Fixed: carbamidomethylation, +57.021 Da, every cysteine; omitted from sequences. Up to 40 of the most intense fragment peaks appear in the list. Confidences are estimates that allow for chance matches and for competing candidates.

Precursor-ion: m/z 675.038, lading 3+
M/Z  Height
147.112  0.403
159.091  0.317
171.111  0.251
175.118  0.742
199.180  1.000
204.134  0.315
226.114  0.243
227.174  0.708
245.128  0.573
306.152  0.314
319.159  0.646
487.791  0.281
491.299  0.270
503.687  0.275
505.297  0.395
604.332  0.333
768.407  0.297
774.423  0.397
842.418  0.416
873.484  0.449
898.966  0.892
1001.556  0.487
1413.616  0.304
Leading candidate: LLLSSEEHLQVVAAMAGVR
Posterior probability: 0.90
Modified residues: none
Molecular formula: C88H151N25O27S
Calculated mass: 2022.0932 Da
From protein: Probable endonuclease LCL3 (ASPBRDRAFT_124683, A0A1L9ULF2)
Organism: Aspergillus brasiliensis
Stretches of unproven order: S4-L9, V12-A13, A14-V18
Identified fragments:
171.111	int. VA
175.118	y1
199.180	a2
227.174	b2
604.332	y6
774.423	y8
842.418	y16++
873.484	y9
898.966	y17++
1001.556	y10

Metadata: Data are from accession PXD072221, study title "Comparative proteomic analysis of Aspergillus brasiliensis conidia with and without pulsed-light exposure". The sample analysed here came from Aspergillus brasiliensis CBS 101740. Sample conditions: strain: CBS 101740; material: conidia; treatment: untreated control; dose: 0 J/cm2. Cleavage enzyme: trypsin. Acquisition instrument: Q Exactive HF.